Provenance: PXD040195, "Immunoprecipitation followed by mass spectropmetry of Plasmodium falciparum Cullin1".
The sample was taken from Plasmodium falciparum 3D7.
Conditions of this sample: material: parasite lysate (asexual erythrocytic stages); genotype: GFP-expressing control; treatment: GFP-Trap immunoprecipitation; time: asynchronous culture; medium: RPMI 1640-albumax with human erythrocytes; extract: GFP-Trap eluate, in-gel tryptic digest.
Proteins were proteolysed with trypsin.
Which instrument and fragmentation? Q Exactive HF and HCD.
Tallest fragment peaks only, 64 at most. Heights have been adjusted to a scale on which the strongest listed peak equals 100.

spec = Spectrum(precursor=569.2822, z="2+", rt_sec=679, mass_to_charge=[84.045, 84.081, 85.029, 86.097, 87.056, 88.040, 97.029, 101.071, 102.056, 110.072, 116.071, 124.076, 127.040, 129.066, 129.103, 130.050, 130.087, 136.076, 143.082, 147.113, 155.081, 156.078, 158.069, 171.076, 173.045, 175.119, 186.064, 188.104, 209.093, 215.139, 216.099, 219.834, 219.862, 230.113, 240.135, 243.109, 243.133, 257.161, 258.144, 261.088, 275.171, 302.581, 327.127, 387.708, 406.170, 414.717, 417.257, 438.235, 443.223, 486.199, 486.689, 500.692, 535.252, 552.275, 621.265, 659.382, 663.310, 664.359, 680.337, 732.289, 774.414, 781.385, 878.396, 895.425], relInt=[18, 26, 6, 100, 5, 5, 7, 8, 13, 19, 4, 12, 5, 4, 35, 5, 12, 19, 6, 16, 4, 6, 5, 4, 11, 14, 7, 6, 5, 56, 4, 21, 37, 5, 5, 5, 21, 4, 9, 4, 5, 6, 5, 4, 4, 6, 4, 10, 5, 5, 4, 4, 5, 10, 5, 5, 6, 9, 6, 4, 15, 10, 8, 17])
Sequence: LENTQNYQK
Confidence in the match: 99%
Lower-ranked matches: none found
Modifications: none
Matched intensity: 62%
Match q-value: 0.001
Protein: DNA replication licensing factor MCM2 (PF3D7_1417800, Q8ILR7)
Residues: 727-735
Species: Plasmodium falciparum
Measured neutral mass: 1136.550 Da
Order not shown by the fragments: L1-E2
Fragment annotation:
| m/z | ion |
|---|---|
| 86.097 | imm. L/I |
| 215.139 | a2 |
| 129.103 | y1-H2O |
| 84.081 | imm. K-NH3 |
| 243.133 | b2 |
| 136.076 | imm. Y |
| 84.045 | imm. E-H2O |
| 895.425 | y7 |
| 147.113 | y1 |
| 102.056 | imm. E |
| 130.087 | y1-NH3 |
| 552.275 | y4 |
| 438.235 | y3 |
| 781.385 | y6 |
| 258.144 | y2-NH3 |
| 101.071 | imm. Q |
| 878.396 | y7-NH3 |
| 188.104 | int. NT-CO |
| 663.310 | y5-NH3 |
| 680.337 | y5 |
| 275.171 | y2 |
| 243.109 | int. QN |
| 535.252 | y4-NH3 |
| 230.113 | int. TQ |
| 87.056 | imm. N |
| 406.170 | int. QNY |
| 216.099 | int. NT |
| 257.161 | y2-H2O |